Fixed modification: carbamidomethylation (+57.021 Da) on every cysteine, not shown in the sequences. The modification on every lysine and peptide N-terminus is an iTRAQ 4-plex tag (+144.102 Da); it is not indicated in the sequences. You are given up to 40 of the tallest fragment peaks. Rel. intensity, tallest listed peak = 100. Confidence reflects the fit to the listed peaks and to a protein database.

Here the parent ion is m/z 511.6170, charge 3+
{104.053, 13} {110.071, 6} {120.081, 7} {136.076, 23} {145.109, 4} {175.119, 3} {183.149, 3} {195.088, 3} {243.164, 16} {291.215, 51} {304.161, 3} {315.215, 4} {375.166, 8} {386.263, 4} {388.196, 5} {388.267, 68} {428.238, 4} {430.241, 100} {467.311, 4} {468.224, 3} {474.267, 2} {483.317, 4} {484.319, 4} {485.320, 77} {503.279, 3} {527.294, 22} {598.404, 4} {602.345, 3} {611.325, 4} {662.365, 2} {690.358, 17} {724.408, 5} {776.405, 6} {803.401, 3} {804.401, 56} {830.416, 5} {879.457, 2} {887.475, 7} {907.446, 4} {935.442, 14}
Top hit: GLDPYNMLPPK - 99%
Modified residues: only the fixed ones; Elemental formula: C65[13C]6H113N15[15N]2O18S; Theoretical neutral mass: 1531.8312 Da; Precursor mass error: -1.3 ppm; Intensity explained: 86%; Cleavages seen: 9 of 10; Precursor neutral mass: 1531.829 Da; Order not fixed by the main ion series: G1-L2
Peaks accounted for: 291.215 [y1], 388.267 [y2], 485.320 [y3], 243.164 [y3++], 598.404 [y4], 315.215 [b2], 430.241 [b3], 527.294 [b4], 690.358 [b5], 804.401 [b6], 935.442 [b7], 467.311 [y3-H2O], 662.365 [a5], 776.405 [a6], 907.446 [a7], 375.166 [PYN internal], 104.053 [imm. M], 136.076 [imm. Y], 145.109 [intact tag]

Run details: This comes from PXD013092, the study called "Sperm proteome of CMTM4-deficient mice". Sample origin: Mus musculus. The sample: material: sperm; itraq mix: Cmtm4 knockout and wild type. Enzyme: trypsin. The instrument was Q Exactive.